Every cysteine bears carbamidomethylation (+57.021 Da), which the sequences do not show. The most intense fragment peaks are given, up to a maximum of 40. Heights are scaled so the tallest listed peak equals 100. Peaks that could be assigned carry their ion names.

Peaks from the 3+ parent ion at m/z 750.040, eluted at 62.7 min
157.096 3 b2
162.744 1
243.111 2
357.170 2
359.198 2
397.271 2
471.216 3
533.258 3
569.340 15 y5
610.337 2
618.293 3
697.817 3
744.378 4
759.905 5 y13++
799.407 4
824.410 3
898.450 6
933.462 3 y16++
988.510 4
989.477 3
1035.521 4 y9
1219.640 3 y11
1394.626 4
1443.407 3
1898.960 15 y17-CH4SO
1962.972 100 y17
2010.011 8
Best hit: GVEPAM(ox)EWLLAHVDDPIPSR
Est. probability: 99%
Mods: oxidation on M6; Elemental formula: C100H154N26O31S; Explained intensity: 71%; Backbone bonds with an ion: 7 of 19; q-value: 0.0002; Order not shown by the fragments: G1-V2, A5-E7, W8-L9, L10-A11, H12-D15, P16-R20

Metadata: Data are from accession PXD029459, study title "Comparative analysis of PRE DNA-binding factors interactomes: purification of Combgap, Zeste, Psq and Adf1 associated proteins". The sample was taken from Drosophila melanogaster. Affinity purification coupled to mass spectrometry was used to identify proteins associated with four Polycomb Response Element DNA-binding factors (Combgap, Psq, Zeste and Adf1) in Drosophila. Nuclear extracts from S2 cells were immunoprecipitated with polyclonal antibodies against each factor or with non-immune rabbit IgG as a control, each in triplicate. Sample conditions: strain: S2 cells; material: nuclear extract; extract: immunoprecipitation eluate. The proteins were cleaved with trypsin. The instrument in this experiment was Orbitrap Fusion Lumos.